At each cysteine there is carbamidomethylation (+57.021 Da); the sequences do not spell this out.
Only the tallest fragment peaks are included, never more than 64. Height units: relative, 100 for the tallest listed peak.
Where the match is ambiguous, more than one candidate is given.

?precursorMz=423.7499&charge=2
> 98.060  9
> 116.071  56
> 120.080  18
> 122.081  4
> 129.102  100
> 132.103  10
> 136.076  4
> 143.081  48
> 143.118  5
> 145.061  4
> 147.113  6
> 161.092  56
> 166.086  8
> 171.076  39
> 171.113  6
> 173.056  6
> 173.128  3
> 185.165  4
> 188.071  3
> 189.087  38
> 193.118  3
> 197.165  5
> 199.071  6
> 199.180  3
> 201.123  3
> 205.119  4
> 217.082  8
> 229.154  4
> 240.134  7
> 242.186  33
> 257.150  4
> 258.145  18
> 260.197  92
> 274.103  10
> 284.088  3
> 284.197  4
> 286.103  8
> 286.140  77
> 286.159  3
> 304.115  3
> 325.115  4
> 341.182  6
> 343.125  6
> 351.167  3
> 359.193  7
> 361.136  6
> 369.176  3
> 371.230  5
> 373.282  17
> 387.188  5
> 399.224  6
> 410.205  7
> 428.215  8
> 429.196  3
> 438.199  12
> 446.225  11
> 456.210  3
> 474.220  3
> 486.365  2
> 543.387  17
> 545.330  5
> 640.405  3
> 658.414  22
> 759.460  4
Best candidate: STDGLIKL
Match probability: 99%
Not ruled out: none found
Formula: C37H67N9O13 | Monoisotopic mass: 845.4858 Da | Precursor mass error: -0.7 ppm | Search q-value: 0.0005 | Organism: Caenorhabditis elegans
Marked peaks: 132.103 (y1); 161.092 (a2); 171.076 (b2-H2O); 189.087 (b2); 242.186 (y2-H2O); 260.197 (y2); 274.103 (TDG internal); 284.197 (GLI internal); 286.103 (b3-H2O); 286.140 (DGL internal); 304.115 (b3); 343.125 (b4-H2O); 361.136 (b4); 371.230 (y7-H2O++); 373.282 (y3); 387.188 (TDGL internal); 399.224 (DGLI internal); 446.225 (a5); 456.210 (b5-H2O); 474.220 (b5); 486.365 (y4); 543.387 (y5); 640.405 (y6-H2O); 658.414 (y6); 759.460 (y7)

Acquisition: Sample origin: Caenorhabditis elegans. Recorded for this sample: strain: syp-4::ha(ie29); gfp::cosa-1(meIs8); genotype: HA-tagged SYP-4, GFP-tagged COSA-1; material: meiotic nuclei from germline; time: young adult (48 hours after L1); medium: peptone-enriched nematode growth medium with E. coli OP50; treatment: bait: anti-HA antibody (SYP-4::HA); extract: anti-HA immunoprecipitation, in-gel digestion. The digest was prepared with chymotrypsin.